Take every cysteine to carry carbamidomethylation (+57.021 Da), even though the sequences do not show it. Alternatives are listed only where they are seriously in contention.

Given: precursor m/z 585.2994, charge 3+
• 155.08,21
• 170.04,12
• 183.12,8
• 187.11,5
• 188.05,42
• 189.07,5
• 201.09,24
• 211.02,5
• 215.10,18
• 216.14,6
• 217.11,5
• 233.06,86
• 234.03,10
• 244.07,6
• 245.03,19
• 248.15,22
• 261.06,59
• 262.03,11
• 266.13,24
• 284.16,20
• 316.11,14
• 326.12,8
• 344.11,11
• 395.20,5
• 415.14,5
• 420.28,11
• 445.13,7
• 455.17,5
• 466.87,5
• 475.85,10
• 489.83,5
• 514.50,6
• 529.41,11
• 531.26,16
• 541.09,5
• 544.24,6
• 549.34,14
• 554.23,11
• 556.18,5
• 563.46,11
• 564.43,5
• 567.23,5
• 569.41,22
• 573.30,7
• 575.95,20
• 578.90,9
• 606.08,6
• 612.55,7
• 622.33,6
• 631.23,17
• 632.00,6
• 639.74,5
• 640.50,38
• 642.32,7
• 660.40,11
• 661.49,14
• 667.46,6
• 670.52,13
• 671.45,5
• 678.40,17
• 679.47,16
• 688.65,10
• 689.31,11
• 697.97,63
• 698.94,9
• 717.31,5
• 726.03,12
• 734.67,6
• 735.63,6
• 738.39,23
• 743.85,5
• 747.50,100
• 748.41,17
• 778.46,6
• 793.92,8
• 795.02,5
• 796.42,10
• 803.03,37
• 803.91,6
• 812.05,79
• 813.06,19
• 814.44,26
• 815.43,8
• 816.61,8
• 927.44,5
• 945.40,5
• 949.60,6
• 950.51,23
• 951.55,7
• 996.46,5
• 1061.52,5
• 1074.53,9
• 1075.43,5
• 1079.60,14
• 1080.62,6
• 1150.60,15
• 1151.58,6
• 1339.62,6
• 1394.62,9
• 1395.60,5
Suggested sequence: MEVDEAEK[+8.0142]K[+8.0142]EEK[+8.0142]EK[+8.0142]
Confidence: 0.99
PTMs: a heavy SILAC label on K8, a heavy SILAC label on K9, a heavy SILAC label on K12 and a heavy SILAC label on K14
Theoretical neutral mass: 1752.8757 Da
Bond coverage: 13 of 13
From protein: 26S proteasome non-ATPase regulatory subunit 1 (PSMD1, Q99460)
Residues: 854-867
Species: Homo sapiens
Neutral mass: 1752.876 Da
Assignments: 155.08 -> y1, 284.16 -> y2, 420.28 -> y3, 549.34 -> y4, 678.40 -> y5, 814.44 -> y6, 950.51 -> y7, 475.85 -> y7 2+, 1079.60 -> y8, 1150.60 -> y9, 575.95 -> y9 2+, 640.50 -> y10 2+, 1394.62 -> y11, 697.97 -> y11 2+, 747.50 -> y12 2+, 812.05 -> y13 2+, 261.06 -> b2, 266.13 -> y2-H2O, 660.40 -> y5-H2O, 796.42 -> y6-H2O, 738.39 -> y12-H2O 2+, 803.03 -> y13-H2O 2+, 233.06 -> a2, 531.26 -> y4-H2O or y8-H2O 2+, 815.43 -> y6 M+1, 951.55 -> y7 M+1, 1080.62 -> y8 M+1, 1151.58 -> y9 M+1, 1395.60 -> y11 M+1

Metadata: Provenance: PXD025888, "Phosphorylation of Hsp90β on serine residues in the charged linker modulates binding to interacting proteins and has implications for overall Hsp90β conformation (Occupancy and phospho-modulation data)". The sample comes from Homo sapiens. Recorded on Orbitrap Fusion. The fragment scans are low resolution (about ±0.5 m/z).